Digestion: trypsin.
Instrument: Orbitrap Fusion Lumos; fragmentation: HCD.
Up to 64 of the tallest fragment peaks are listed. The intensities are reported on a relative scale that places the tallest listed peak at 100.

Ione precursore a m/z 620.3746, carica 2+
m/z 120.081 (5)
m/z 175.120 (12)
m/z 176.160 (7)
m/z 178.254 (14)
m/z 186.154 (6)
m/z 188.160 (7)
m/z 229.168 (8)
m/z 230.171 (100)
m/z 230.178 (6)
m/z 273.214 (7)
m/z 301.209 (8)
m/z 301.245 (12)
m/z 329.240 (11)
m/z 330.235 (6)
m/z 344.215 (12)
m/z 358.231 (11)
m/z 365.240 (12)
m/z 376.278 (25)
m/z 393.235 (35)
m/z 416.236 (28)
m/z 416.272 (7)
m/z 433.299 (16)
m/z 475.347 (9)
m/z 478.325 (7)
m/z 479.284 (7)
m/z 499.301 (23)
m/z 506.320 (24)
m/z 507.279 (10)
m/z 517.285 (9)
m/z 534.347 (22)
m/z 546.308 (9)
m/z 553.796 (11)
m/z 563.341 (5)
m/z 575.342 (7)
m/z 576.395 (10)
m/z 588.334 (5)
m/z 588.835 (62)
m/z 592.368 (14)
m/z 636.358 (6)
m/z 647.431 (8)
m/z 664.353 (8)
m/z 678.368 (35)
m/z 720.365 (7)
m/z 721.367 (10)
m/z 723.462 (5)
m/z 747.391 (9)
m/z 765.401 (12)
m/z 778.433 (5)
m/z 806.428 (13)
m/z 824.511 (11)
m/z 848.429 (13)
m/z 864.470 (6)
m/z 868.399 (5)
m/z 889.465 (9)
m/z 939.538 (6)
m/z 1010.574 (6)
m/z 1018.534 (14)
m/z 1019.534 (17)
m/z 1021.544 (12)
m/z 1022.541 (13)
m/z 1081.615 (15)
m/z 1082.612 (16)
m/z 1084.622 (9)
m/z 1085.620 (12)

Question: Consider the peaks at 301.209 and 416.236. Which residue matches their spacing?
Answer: The gap amounts to 115.027; the matching residue is aspartate (D) at residue mass 115.027.

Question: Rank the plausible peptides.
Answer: [+229.1629]-ADTFTVK[+229.1629] (prob. 99%)

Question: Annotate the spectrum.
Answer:
120.08	imm. F
230.17	tag ion
273.21	a1
301.21	b1
376.28	y1
416.24	b2
475.35	y2
517.29	b3
576.40	y3
636.36	a4
664.35	b4
723.46	y4
747.39	b5-H2O
765.40	b5
824.51	y5
864.47	b6
939.54	y6

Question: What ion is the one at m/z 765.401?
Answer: The peak at m/z 765.401 is assigned to b5, which represents the first 5 residues (ADTFT), charge 1+.

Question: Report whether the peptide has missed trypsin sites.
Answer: No site was missed.

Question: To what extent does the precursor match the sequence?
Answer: Error +5.7 ppm vs. calculated m/z 620.3711.